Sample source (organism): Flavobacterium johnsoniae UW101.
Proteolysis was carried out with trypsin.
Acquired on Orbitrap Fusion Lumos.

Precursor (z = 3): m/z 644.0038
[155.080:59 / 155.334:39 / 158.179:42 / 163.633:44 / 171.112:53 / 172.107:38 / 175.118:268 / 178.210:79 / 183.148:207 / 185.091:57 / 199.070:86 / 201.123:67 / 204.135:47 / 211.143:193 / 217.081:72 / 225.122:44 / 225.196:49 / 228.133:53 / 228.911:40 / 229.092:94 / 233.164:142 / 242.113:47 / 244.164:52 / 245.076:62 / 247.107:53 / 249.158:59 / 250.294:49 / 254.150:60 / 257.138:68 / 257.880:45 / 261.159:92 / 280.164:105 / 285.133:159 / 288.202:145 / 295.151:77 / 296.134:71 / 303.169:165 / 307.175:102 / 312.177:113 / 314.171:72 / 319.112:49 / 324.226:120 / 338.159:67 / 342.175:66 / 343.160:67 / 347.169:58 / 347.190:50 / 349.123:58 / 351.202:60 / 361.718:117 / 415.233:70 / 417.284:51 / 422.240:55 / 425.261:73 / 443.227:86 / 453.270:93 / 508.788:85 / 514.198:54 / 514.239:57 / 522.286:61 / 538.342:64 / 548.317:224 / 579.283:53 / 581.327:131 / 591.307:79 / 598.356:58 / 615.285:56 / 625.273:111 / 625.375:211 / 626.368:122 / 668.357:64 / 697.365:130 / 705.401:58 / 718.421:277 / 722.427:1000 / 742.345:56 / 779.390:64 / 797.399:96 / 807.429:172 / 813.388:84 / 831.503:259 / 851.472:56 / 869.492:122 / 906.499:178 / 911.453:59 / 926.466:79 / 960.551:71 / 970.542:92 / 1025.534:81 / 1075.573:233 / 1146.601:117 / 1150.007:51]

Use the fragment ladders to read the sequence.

For precursor m/z 644.0038 and charge 3+: neutral mass 1928.990 Da.

From a start of water plus a proton (19.018), the y ions read from the C-terminal end:
y1 175.118: +156.100 = R
y2 312.177: +137.059 = H
y3 425.261: +113.084 = L/I
y4 538.342: +113.081 = L/I
y5 625.375: +87.033 = S
y6 722.427: +97.052 = P
y7 869.492: +147.065 = F
y8 970.542: +101.050 = T
The last y ion falls 959.45 short of MH+, which corresponds to a gap, left open

The b-ion series, read from the N-terminus, with a start of 1.007 (one proton):
b2 211.143: +210.136 = possibly L/I + P
b3 324.226: +113.083 = L/I
b4 453.270: +129.044 = E
b5 581.327: +128.057 = Q
b6 668.357: +87.030 = S
b7 797.399: +129.042 = E

Joining the ladders at b 797.399 and y 970.542: 163.06 = Y

So far the sequence reads [gap 210.136]LEQSEYTFPSLLHR, with masses in place of the unread parts. Each L may be isoleucine.

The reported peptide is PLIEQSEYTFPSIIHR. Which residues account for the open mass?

- PL: calculated 210.137, observed 210.136
The whole peptide comes to 1929.000 Da, against 1928.990 measured.

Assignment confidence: 99%
Interpreted peaks:
y1 175.118
a2 183.148
b2 211.143
y4-NH3++ 261.159
y2-NH3 295.151
y2 312.177
b3 324.226
y6++ 361.718
y3 425.261
b4 453.270
y4 538.342
internal PSIIH 548.317
b5 581.327
y5 625.375
b6 668.357
y6-NH3 705.401
y6 722.427
b7-H2O 779.390
b7 797.399
y7 869.492
y8 970.542